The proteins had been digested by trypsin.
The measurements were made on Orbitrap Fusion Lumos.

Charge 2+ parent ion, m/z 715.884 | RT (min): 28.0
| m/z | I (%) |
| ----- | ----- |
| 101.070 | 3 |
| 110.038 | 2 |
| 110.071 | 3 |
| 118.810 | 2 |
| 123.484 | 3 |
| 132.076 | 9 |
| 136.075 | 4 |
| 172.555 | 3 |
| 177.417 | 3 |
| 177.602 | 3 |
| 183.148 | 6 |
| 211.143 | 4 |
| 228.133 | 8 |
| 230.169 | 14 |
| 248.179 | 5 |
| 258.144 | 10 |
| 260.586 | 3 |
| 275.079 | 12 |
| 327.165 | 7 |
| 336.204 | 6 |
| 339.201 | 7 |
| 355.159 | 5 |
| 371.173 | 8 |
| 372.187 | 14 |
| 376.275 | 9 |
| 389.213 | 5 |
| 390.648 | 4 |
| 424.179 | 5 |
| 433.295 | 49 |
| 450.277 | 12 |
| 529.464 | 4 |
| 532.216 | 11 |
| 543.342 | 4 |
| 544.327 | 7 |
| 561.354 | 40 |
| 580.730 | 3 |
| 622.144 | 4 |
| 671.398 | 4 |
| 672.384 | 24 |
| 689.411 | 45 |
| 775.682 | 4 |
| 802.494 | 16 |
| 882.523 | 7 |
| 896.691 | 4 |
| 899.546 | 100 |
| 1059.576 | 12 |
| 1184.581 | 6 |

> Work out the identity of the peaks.
376.275 is y1, 433.295 is y2, 561.354 is y3, 689.411 is y4, 802.494 is y5, 899.546 is y6, 450.277 is y6^2+, 1059.576 is y7, 258.144 is b3, 372.187 is b4, 532.216 is b5, 543.342 is y3-H2O, 544.327 is y3-NH3, 671.398 is y4-H2O, 672.384 is y4-NH3, 882.523 is y6-NH3, 355.159 is b4-NH3, 183.148 is int(PI-CO), 211.143 is int(PI), 228.133 is int(IN), 275.079 is int(NC(cam)), 339.201 is int(PIQ), 371.173 is int(C(cam)PI), 101.070 is Imm-Q, 230.169 is cleaved tag

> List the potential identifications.
SGINC(cam)PIQQGK(tmt)
Confidence: 0.99

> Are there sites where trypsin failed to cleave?
Zero missed sites.